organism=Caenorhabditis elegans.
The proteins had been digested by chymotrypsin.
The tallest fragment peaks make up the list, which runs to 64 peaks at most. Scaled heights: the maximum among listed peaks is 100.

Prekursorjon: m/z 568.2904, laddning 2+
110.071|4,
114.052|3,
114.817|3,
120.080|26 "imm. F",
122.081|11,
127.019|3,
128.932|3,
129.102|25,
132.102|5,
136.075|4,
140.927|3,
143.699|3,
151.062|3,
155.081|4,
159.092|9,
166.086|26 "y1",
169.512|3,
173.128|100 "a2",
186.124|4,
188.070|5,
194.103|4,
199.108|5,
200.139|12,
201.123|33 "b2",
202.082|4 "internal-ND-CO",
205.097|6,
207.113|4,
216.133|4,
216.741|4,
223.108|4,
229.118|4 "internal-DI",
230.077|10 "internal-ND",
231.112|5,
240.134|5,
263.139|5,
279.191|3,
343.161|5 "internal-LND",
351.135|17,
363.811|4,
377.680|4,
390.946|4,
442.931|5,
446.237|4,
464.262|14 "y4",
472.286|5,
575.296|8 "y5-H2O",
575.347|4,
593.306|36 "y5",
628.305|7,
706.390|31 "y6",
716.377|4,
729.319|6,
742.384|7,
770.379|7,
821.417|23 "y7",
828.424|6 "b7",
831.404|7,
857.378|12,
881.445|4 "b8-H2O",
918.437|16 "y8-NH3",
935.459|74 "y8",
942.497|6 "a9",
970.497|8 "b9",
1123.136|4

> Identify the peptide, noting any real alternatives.
SLNDIERAAF (prob. 0.99)

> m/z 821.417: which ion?
The peak at m/z 821.417 is assigned to y7, which represents the last 7 residues (DIERAAF), charge 1+.

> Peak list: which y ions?
y1, y4, y5, y6, y7 and y8.

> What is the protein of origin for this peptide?
carnitine O-palmitoyltransferase (cpt-1, Q9U2F2), residues 409 to 418.

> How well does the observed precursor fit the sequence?
From the calculated m/z, 568.2907, an error of -0.6 ppm follows.